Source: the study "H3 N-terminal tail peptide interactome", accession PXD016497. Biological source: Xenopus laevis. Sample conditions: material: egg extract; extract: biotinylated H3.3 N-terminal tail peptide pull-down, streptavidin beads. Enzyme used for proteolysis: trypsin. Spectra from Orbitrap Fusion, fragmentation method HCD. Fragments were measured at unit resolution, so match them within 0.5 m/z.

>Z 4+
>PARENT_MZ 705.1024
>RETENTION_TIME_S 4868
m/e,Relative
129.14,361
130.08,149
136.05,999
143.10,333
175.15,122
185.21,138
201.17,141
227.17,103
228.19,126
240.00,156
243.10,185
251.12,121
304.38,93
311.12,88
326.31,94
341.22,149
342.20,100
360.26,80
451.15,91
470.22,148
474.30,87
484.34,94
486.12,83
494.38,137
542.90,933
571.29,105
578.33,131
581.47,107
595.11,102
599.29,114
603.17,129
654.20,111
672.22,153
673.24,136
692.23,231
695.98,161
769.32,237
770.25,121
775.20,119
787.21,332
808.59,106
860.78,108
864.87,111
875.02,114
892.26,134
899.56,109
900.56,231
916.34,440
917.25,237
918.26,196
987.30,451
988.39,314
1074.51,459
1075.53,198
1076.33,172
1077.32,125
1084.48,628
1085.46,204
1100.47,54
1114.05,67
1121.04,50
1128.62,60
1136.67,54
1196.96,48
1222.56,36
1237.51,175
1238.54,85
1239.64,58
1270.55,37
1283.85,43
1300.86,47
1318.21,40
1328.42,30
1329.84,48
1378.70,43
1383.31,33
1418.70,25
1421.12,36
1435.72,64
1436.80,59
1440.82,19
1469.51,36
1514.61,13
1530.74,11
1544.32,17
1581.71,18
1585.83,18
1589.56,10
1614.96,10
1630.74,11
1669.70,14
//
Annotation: 136.05: imm(Y), 175.15: y(1), 228.19: y(2)-H2O, 240.00: b(3)-H2O, 470.22: y(4), 486.12: b(5), 494.38: y(9) 2+, 542.90: y(10) 2+, 571.29: a(6), 578.33: y(11) 2+, 599.29: b(6), 672.22: y(6), 692.23: y(13) 2+, 769.32: y(7)-H2O, 770.25: y(7)-H2O isotope, 775.20: b(14) 2+, 787.21: y(7), 900.56: y(8), 916.34: b(17) 2+, 987.30: y(9), 988.39: y(9) isotope, 1084.48: y(10), 1085.46: y(10) isotope, 1418.70: b(13)-NH3, 1435.72: b(13), 1436.80: b(13) isotope
Ranked matches:
* GSIEVLIKEYSSELNAPSLDSDSHAR - 99%
PTMs: none; Molecular formula: C120H193N33O45; Calculated monoisotopic mass: 2816.3828 Da; Precursor mass error: -0.8 ppm; Matched intensity: 51%; Measured neutral mass: 2816.380 Da; Order not fixed by the main ion series: G1-V5, I7-E13, S21-D22, S23-A25